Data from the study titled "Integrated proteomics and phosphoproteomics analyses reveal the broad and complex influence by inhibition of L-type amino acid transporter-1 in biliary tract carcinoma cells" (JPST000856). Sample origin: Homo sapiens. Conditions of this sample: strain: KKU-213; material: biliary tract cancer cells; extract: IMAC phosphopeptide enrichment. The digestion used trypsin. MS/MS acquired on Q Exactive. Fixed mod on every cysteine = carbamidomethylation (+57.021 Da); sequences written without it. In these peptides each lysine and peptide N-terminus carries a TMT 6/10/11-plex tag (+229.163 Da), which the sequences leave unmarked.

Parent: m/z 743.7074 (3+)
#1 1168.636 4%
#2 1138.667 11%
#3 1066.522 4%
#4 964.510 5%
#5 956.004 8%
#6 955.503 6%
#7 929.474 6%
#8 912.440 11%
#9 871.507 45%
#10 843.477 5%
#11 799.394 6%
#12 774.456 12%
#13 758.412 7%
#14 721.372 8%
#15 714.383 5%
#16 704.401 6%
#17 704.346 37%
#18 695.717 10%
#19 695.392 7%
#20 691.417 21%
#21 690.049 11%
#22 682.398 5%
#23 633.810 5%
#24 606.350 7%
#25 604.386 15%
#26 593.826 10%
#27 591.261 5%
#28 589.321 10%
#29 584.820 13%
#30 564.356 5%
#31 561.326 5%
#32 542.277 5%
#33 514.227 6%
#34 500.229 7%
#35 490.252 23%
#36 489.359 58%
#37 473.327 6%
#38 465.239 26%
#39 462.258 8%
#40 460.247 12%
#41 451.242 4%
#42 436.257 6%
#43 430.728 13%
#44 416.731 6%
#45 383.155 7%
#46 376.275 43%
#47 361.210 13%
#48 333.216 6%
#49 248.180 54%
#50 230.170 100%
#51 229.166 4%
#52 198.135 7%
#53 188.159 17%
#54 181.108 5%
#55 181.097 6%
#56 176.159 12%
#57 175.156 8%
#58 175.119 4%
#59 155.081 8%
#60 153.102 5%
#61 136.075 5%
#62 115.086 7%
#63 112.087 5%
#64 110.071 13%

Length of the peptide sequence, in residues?
Residues: 15.

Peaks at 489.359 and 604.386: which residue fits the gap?
For a gap of 115.027, the match is aspartate (D), with residue mass 115.027.

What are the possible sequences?
1. MEVDRS[+79.9663]PGLPM[+15.9949]SDLK - 99%

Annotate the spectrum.
230.170 tag ion; 489.359 y2; 871.507 y6-CH4SO; 376.275 y1; 704.346 b4; 465.239 b6-H3PO4^2; 490.252 b2; 691.417 y4; 604.386 y3; 430.728 b5^2; 361.210 b1; 774.456 y5-CH4SO; 1138.667 y9-CH4SO; 589.321 b3; 462.258 a2; 514.227 b6^2; 333.216 a1; 929.474 b6-H3PO4; 112.087 imm. R-NH3; 591.261 b8^2; 542.277 b8-H3PO4^2; 561.326 a3

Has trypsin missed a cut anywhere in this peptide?
Missed cleavages: 1; C-terminal to R5.